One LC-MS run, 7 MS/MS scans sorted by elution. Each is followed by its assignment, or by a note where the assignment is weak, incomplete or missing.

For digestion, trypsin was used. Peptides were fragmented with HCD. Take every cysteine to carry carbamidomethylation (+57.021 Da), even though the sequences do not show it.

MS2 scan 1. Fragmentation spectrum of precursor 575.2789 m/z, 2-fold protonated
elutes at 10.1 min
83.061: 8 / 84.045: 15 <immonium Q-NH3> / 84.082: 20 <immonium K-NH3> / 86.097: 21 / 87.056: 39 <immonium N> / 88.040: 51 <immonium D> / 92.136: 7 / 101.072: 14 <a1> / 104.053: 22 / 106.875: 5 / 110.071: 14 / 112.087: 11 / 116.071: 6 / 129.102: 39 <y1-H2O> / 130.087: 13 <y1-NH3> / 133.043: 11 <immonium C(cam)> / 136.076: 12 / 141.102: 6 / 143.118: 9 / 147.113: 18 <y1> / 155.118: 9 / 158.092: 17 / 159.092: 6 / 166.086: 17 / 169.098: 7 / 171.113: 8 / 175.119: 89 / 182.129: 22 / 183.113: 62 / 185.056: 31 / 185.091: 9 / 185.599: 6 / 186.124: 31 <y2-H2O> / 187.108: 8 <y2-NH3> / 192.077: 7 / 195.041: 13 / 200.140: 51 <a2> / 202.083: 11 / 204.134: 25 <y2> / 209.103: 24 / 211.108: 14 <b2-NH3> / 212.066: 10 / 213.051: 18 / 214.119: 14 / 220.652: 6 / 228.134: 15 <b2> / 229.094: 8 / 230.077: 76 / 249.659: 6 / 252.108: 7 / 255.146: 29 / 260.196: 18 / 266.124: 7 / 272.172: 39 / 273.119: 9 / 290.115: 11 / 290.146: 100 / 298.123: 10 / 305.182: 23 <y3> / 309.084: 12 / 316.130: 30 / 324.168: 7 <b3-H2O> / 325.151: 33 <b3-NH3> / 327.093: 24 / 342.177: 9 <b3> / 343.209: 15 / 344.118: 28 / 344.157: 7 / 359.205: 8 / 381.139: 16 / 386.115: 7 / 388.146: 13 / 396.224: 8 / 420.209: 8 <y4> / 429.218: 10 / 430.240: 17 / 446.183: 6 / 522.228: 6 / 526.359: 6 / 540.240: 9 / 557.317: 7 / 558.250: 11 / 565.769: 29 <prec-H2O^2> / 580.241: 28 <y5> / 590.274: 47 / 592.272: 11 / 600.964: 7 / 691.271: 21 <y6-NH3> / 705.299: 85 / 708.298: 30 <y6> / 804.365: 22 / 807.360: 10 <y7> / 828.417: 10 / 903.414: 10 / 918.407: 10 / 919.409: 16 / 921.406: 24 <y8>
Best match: QVNVQCDTGK as its M+1 isotope
Estimated probability: 0.90
Other candidates: none in contention

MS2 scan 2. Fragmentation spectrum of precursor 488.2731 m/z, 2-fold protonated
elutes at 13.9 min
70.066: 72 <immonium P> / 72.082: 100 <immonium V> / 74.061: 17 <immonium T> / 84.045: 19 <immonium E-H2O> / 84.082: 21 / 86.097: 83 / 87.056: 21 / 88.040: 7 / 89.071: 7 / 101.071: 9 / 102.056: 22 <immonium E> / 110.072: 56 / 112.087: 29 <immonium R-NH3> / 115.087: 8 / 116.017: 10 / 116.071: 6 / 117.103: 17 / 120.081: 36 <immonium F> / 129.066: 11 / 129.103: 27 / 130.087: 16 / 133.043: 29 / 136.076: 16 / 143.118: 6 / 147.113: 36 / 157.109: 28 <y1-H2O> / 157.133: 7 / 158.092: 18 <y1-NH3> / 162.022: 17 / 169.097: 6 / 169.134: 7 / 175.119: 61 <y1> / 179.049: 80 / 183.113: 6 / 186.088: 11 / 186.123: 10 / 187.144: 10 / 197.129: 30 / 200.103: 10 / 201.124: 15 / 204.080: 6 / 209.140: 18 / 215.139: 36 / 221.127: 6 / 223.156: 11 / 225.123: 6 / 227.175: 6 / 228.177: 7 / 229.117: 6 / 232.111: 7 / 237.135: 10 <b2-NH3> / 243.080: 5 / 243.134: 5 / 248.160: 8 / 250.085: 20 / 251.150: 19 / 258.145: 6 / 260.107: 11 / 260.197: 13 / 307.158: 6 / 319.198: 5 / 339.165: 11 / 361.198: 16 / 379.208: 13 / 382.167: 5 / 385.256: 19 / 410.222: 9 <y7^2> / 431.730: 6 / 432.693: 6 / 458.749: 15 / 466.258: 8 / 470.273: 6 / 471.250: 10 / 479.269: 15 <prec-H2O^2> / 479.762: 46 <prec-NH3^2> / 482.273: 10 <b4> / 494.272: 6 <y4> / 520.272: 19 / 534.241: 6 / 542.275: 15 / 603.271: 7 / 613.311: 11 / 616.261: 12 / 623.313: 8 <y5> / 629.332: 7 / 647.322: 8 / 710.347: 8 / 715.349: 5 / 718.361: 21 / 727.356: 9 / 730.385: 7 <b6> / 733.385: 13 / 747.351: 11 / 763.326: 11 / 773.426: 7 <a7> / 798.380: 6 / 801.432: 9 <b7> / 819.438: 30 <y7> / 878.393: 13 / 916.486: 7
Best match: RPVEFTAR
Estimated probability: 0.80
Other candidates: none in contention

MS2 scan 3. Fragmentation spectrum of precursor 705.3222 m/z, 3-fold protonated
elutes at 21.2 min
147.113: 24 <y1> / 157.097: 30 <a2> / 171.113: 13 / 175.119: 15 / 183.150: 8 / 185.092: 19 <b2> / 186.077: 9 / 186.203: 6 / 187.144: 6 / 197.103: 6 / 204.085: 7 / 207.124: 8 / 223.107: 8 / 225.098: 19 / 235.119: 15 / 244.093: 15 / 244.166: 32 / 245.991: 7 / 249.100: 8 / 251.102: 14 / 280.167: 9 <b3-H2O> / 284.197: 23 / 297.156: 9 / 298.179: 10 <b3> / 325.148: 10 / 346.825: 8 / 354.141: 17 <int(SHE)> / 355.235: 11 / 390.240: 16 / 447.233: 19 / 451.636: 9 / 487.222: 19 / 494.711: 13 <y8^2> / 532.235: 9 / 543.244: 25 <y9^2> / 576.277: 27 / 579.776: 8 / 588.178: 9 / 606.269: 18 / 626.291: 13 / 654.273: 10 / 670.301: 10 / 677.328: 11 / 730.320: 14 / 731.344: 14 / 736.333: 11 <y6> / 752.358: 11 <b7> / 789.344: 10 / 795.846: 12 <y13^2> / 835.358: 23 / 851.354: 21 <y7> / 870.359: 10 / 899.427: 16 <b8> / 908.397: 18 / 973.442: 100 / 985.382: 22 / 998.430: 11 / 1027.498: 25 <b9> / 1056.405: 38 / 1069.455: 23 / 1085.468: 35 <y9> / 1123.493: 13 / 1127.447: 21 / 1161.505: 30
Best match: SPISHETFQPHDECNSVK as its M+2 isotope
Estimated probability: 0.99
Other candidates: none in contention

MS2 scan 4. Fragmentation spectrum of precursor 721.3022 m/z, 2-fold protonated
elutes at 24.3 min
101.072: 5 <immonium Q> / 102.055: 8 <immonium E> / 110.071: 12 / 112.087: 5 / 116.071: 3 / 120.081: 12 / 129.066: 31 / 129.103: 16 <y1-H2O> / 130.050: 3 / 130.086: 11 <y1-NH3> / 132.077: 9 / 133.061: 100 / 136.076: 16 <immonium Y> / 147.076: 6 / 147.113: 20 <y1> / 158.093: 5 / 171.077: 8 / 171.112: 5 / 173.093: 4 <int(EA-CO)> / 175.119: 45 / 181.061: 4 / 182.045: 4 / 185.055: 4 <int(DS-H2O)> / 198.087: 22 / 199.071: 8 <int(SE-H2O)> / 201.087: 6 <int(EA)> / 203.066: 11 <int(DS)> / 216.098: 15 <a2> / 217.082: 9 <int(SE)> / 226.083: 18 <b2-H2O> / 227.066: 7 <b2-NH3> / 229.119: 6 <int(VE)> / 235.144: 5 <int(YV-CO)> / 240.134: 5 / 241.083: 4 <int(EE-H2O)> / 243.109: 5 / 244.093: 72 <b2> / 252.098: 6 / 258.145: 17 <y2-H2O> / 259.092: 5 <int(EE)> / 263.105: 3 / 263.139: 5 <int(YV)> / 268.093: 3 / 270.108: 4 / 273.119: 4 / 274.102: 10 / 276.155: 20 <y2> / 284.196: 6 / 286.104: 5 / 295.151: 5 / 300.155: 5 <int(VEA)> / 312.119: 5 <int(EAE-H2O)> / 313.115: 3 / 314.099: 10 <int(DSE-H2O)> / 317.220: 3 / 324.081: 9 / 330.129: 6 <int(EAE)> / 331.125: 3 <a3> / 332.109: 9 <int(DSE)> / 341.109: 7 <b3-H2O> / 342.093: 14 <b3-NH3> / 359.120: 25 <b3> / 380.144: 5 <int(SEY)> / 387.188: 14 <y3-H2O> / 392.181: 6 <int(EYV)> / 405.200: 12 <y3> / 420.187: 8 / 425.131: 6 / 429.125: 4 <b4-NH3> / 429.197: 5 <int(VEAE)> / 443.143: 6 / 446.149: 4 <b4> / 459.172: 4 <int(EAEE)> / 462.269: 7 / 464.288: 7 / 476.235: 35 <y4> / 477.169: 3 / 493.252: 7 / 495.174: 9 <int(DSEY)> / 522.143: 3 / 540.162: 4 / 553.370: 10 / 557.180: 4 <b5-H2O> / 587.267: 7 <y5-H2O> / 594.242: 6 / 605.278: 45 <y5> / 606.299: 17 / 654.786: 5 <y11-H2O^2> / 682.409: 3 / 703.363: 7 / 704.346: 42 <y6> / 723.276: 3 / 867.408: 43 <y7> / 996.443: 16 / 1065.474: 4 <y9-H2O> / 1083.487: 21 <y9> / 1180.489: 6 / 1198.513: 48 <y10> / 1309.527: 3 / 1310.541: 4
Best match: N[Deamidated]QDSEYVEAEEK
Estimated probability: 0.75
Other candidates: NQ[Deamidated]DSEYVEAEEK, probability 0.20

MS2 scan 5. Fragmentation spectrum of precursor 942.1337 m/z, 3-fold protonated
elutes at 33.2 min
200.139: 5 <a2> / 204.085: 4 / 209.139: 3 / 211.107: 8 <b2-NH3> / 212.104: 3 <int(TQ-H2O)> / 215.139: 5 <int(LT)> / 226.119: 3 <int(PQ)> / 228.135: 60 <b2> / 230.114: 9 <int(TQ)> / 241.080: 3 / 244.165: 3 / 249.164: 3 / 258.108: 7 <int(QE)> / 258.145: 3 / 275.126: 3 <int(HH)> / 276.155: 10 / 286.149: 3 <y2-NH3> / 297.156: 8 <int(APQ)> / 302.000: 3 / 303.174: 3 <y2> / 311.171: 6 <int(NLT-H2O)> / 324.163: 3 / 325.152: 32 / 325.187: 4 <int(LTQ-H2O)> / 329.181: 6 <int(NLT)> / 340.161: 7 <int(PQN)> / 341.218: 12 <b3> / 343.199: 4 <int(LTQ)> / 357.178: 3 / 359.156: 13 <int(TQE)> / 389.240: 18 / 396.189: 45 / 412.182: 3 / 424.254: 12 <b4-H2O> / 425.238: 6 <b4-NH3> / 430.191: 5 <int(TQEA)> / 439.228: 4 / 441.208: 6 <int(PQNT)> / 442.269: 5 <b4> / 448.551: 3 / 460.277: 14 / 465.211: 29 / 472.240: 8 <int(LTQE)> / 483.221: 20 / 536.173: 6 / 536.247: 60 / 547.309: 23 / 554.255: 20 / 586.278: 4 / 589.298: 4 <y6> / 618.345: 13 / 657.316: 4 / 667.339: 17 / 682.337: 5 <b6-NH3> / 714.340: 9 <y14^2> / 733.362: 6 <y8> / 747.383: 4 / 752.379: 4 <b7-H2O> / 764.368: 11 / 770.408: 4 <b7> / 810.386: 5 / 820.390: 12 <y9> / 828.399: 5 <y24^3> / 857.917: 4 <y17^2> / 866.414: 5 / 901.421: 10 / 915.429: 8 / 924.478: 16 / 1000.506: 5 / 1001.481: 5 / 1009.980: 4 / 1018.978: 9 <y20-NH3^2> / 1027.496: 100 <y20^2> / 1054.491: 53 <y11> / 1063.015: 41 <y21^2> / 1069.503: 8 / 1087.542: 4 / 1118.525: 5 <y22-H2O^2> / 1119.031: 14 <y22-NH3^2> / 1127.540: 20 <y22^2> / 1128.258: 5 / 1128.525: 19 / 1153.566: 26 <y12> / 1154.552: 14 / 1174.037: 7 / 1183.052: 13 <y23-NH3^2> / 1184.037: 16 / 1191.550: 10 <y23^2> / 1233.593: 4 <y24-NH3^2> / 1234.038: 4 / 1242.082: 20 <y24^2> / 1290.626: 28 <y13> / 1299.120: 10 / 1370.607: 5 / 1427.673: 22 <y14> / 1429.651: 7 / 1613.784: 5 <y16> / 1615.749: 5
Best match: LNLTQEAPQNTSVHHVSFSSGGASAQR as its M+1 isotope
Estimated probability: 0.99
Other candidates: none in contention

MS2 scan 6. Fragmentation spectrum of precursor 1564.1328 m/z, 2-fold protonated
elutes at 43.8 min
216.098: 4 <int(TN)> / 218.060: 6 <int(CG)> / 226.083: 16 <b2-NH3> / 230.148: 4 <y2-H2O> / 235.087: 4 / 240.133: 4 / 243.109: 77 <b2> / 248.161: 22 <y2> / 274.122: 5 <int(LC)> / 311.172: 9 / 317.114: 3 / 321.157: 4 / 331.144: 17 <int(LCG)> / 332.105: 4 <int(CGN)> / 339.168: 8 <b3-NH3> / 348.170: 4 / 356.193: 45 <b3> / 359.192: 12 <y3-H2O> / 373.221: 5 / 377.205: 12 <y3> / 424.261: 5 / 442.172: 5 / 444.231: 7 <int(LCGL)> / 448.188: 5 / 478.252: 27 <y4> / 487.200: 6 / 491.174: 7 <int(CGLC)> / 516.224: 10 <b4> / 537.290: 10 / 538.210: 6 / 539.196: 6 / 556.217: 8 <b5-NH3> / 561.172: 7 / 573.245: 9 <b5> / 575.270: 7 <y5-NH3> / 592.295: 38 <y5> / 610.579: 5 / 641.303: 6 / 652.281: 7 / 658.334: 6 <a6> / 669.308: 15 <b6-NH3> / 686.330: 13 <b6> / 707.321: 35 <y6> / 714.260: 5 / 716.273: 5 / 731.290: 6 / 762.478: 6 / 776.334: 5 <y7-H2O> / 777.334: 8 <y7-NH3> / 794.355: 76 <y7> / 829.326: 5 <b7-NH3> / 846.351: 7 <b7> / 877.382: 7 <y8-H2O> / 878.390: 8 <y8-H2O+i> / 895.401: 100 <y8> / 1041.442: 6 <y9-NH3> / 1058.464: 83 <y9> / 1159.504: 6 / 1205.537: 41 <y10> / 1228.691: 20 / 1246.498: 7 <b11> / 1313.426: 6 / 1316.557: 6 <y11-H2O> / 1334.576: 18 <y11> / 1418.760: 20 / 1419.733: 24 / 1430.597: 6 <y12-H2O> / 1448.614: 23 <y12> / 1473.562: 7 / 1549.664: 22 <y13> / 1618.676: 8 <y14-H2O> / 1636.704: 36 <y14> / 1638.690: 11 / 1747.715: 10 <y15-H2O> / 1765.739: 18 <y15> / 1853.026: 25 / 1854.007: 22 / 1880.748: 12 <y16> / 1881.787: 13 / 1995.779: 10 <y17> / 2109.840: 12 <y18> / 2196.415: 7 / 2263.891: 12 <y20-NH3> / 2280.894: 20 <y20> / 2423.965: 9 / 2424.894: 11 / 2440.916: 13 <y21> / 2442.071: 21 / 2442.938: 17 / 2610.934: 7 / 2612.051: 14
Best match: NQLCGLCGNNDDESTNEFYTSDNTETK as its M+1 isotope
Estimated probability: 0.99
Other candidates: none in contention

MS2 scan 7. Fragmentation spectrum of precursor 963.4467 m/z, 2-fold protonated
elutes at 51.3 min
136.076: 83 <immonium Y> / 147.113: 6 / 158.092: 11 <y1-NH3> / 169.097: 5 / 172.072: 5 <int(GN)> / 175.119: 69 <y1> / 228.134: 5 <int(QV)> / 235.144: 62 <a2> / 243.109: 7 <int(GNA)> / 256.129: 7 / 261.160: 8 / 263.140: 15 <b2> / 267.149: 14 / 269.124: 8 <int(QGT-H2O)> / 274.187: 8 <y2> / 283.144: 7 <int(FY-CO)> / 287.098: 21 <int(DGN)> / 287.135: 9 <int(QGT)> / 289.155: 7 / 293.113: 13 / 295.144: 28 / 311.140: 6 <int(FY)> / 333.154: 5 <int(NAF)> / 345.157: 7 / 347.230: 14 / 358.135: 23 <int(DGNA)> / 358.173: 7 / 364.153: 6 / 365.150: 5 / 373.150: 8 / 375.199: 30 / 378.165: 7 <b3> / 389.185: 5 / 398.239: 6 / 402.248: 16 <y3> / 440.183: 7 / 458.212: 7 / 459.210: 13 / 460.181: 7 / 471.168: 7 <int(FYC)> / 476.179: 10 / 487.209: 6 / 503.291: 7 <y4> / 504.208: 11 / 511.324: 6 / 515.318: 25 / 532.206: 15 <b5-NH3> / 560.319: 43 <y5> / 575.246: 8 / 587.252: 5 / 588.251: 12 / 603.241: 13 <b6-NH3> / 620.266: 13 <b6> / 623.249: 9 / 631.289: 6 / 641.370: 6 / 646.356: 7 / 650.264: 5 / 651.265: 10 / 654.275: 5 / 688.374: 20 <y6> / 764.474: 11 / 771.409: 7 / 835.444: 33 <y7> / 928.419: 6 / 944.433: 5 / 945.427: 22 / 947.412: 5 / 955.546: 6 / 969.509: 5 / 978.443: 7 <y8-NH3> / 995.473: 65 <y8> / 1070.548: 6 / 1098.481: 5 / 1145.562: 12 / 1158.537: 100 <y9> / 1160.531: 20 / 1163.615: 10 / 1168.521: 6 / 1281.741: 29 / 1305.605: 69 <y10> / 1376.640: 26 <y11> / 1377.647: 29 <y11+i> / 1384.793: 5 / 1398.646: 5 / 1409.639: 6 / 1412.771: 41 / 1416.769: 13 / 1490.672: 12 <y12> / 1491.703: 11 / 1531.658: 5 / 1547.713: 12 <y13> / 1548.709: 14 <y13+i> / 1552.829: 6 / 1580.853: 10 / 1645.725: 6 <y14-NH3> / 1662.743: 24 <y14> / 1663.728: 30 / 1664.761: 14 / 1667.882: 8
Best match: YVDGNAFYCFQGTQVR as its M+1 isotope
Estimated probability: 0.90
Other candidates: none in contention